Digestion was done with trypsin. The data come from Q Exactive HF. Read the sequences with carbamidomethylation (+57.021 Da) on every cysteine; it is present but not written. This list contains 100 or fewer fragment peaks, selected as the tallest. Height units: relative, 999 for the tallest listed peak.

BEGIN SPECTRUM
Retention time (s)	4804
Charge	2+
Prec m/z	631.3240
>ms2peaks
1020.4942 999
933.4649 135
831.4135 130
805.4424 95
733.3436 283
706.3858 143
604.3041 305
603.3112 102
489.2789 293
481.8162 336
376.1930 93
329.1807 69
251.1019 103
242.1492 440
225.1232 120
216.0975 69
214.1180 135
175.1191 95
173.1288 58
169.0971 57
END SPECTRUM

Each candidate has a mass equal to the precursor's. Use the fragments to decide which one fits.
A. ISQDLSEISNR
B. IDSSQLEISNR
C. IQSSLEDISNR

It's C: IQSSLEDISNR. Count the b and y ions that match: 5 for A, 3 for B and 9 for C.

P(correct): 99%
Matched peaks: 175.1191 -> y1, 216.0975 -> int(QS), 225.1232 -> b2-NH3, 242.1492 -> b2, 329.1807 -> b3, 376.1930 -> y3, 489.2789 -> y4, 604.3041 -> y5, 733.3436 -> y6, 933.4649 -> y8, 1020.4942 -> y9